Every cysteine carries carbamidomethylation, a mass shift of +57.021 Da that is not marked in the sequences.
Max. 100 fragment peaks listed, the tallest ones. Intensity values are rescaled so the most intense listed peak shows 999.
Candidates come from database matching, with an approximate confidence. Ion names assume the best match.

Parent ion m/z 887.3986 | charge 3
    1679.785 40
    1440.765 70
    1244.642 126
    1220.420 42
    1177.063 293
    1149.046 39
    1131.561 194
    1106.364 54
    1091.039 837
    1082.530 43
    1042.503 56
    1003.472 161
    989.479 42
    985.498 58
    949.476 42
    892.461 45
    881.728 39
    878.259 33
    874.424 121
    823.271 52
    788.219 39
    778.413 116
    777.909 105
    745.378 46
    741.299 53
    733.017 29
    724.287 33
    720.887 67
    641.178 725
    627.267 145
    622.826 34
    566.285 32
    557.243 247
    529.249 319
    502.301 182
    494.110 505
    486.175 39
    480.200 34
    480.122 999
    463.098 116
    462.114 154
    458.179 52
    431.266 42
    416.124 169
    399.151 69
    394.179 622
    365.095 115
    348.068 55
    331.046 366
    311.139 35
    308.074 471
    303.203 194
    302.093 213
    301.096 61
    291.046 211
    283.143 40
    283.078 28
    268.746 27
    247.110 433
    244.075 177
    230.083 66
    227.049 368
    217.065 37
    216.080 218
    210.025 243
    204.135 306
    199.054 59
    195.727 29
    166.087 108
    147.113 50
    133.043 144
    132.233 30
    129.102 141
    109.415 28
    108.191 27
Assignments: {"b4": 480.122, "y20²⁺": 1091.039, "b2": 308.074, "y2": 204.135, "y22²⁺": 1177.063, "y3": 303.203, "y10": 1131.561, "y5": 502.301, "b2-CH4SO": 244.075, "b4-CH4SO": 416.124, "y9": 1003.472, "b4-H2O": 462.114, "a1": 133.043, "y1-H2O": 129.102, "y11": 1244.642, "y8": 874.424, "y14²⁺ isotope": 778.413, "b3": 365.095, "y14²⁺": 777.909, "y13": 1440.765, "int. DPDA": 399.151, "y13²⁺": 720.887, "b3-CH4SO": 301.096, "y19²⁺": 1042.503, "b10": 1106.364, "y1": 147.113, "y7": 745.378, "y20-NH3²⁺": 1082.530, "y17²⁺": 949.476, "y4": 431.266, "b11": 1220.420, "precursor-NH3³⁺": 881.728, "y11²⁺": 622.826, "b8": 878.259, "y10²⁺": 566.285}
Best hit: CM(ox)GDPDADLDNPVLKEEQDAQVGK
Match confidence: 99%
Chemical formula: C108H174N30O44S2
Error: -0.1 ppm
Share of listed intensity explained: 50%
Cleavages seen: 18 of 23
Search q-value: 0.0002
Residues whose order the peaks leave open: C1-M2, D6-A7, L9-D10, P12-V13, Q18-D19

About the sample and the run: Organism(s): Arabidopsis thaliana. Recorded for this sample: strain: Columbia-0; genotype: wild type. Cleaved with trypsin. Which instrument and fragmentation? Q Exactive HF and HCD.